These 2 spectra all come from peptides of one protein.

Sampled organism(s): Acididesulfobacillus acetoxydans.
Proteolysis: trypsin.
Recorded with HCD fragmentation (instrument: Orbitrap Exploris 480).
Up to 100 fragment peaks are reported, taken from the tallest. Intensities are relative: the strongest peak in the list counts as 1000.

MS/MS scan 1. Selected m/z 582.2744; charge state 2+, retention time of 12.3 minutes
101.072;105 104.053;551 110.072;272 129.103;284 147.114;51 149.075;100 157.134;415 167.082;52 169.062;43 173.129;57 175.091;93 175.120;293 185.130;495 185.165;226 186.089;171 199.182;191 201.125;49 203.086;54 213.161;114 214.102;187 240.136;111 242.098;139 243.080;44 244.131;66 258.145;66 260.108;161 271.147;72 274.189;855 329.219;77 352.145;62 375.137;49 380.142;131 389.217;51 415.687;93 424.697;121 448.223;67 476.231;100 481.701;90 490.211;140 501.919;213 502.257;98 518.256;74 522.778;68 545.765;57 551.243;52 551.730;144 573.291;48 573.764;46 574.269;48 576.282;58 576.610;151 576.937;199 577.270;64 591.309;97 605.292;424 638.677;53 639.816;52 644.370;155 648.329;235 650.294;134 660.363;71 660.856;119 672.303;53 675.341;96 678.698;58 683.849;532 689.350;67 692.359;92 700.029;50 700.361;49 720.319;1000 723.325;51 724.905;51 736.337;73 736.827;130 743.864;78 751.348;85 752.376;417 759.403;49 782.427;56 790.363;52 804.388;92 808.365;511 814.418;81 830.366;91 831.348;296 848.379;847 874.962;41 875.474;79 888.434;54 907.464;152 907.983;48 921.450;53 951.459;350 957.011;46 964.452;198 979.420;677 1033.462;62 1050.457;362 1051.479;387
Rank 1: LAMQDSEDVR (confidence 99%)
Peaks accounted for:
mz,ion
101.072,imm(Q)
104.053,imm(M)
157.134,a2
175.091,internal-AM-CO
175.120,y1
185.130,b2
203.086,internal-AM
260.108,internal-MQ
274.189,y2
375.137,internal-MQD
389.217,y3
415.687,y7-H2O 2+
424.697,y7 2+
481.701,y8-NH3 2+
490.211,y8 2+
518.256,y4
573.764,p-NH3 2+
574.269,p-NH3 2+ M+1
605.292,y5
720.319,y6
830.366,y7-H2O
831.348,y7-NH3
848.379,y7
979.420,y8
1050.457,y9
Likely interfering peptide: ISGVGTGTDAMR [z=2] - b2 201.125, b3 258.145, y6 650.294, y7 751.348, y8 808.365, y10 964.452

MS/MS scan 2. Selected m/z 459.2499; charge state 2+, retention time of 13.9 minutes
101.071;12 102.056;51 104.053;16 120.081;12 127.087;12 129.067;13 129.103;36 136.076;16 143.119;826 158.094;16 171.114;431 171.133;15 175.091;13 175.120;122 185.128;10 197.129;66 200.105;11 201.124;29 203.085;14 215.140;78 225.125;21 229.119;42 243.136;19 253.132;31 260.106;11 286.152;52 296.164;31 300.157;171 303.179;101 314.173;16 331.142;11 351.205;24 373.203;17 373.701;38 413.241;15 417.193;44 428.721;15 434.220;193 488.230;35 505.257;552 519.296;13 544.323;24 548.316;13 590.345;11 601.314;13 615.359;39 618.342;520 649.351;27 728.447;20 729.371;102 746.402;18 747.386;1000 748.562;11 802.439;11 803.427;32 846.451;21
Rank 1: AVEIAMQR (confidence 99%)
Peaks accounted for:
mz,ion
101.071,imm(Q)
102.056,imm(E)
104.053,imm(M)
143.119,a2
158.094,y1-NH3
171.114,b2
175.091,internal-AM-CO
175.120,y1
185.128,internal-IA
201.124,internal-VE-CO
203.085,internal-AM
215.140,internal-EI-CO
225.125,internal-EI-H2O
229.119,internal-VE
243.136,internal-EI
253.132,y4 2+
260.106,internal-MQ
286.152,y2-NH3
296.164,internal-EIA-H2O
300.157,b3
303.179,y2
314.173,internal-EIA
413.241,b4
417.193,y3-NH3
434.220,y3
488.230,y4-NH3
505.257,y4
601.314,y5-NH3
618.342,y5
729.371,y6-H2O
747.386,y6
846.451,y7

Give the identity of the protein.
Aspartokinase (DEACI_0976, A0A8S0X0D5).

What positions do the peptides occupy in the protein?
AVEIAMQR (220-227), LAMQDSEDVR (278-287).

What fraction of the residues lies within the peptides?
4% of the protein: 18 of 408 residues.